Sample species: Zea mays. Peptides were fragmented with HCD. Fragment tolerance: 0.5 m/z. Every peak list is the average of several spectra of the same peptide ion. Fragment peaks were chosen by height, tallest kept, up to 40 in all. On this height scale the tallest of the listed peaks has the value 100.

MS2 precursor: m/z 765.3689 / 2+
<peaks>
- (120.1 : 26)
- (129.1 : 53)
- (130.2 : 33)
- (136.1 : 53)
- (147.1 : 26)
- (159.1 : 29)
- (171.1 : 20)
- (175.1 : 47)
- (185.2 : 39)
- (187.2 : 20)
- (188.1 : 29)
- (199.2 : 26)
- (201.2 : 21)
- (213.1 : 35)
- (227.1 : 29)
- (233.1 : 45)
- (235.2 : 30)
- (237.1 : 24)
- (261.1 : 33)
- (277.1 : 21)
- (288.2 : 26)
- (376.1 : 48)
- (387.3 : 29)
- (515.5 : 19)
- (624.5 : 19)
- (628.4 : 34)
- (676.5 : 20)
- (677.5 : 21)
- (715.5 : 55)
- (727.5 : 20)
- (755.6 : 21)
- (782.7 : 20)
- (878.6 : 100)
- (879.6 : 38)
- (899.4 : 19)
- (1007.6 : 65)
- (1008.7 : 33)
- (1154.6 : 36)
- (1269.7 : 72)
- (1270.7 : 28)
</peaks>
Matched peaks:
y1 175.1
y2 288.2
y3 387.3
y4 515.5
y5 628.4
y6 715.5
y7 878.6
y8 1007.6
y9 1154.6
y10 1269.7
b2 261.1
b3 376.1
a2 233.1
imm(F) 120.1
imm(Y) 136.1
y7 M+1 879.6
y8 M+1 1008.7
y10 M+1 1270.7
Likeliest peptide: MEDFEYSLQVLR
Estimated probability: 99%
PTMs: none
Molecular formula: C68H104N16O22S
Calculated monoisotopic mass: 1528.7232 Da
Matched intensity: 58%
Order taken from the database: M1-E2